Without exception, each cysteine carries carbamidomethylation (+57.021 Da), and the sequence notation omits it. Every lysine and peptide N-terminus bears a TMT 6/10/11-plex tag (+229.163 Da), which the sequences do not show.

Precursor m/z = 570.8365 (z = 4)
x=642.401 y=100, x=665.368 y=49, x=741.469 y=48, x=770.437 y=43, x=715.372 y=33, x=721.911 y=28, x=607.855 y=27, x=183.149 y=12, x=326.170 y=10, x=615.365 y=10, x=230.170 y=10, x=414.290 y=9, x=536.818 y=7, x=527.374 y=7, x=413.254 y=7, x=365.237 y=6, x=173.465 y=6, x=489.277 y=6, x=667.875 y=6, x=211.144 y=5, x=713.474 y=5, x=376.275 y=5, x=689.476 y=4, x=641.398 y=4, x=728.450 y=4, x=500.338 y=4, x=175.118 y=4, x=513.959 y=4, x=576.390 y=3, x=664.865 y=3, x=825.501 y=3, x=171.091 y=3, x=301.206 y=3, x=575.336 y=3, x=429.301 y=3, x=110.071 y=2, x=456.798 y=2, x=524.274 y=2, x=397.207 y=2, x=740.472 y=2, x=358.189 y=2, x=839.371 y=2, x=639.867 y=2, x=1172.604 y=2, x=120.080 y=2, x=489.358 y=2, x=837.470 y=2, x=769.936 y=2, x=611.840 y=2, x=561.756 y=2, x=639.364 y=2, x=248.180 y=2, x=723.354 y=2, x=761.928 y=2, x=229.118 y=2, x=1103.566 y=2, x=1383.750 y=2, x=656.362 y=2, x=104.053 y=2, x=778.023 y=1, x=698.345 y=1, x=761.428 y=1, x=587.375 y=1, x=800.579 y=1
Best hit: ALIDVPLDAAKPETGGVR
ID confidence: high
Also possible: nothing close
Theoretical neutral mass: 2279.3255 Da
Error: -3.8 ppm
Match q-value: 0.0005
Protein match: Squalene monooxygenase (CTHT_0032780, G0S5A1)
Location: 261-278
Precursor neutral mass: 2279.317 Da
Order not fixed by the main ion series: P12-E13, T14-V17
Ions assigned: 642.401 b4, 665.368 y11^2, 741.469 b5, 770.437 y13^2, 715.372 y7, 721.911 y12^2, 607.855 y10^2, 183.149 PL-CO internal, 326.170 PLD internal, 615.365 DAAK internal, 230.170 tag ion, 414.290 b2, 536.818 y8^2, 527.374 b3, 489.277 y5, 211.144 PL internal, 713.474 a5, 500.338 AAK internal, 175.118 y1, 513.959 y13^3, 825.501 PLDAAK internal, 301.206 b1, 429.301 AK internal, 397.207 PLDA internal, 358.189 y7^2, 761.928 y13-NH3^2, 229.118 ID internal, 656.362 y11-H2O^2, 698.345 y7-NH3, 761.428 y13-H2O^2

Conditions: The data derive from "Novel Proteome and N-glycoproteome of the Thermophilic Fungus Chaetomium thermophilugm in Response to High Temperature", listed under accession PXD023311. Sample: Thermochaetoides thermophila. Sample conditions: strain: CGMCC 3.17990; material: mycelium; medium: CCM medium; time: 3 days growth; temperature: 30, 50 and 55 °C mixed in one TMT set; fraction: 6. Proteins were cut into peptides with trypsin. Which instrument and fragmentation? Q Exactive Plus and HCD.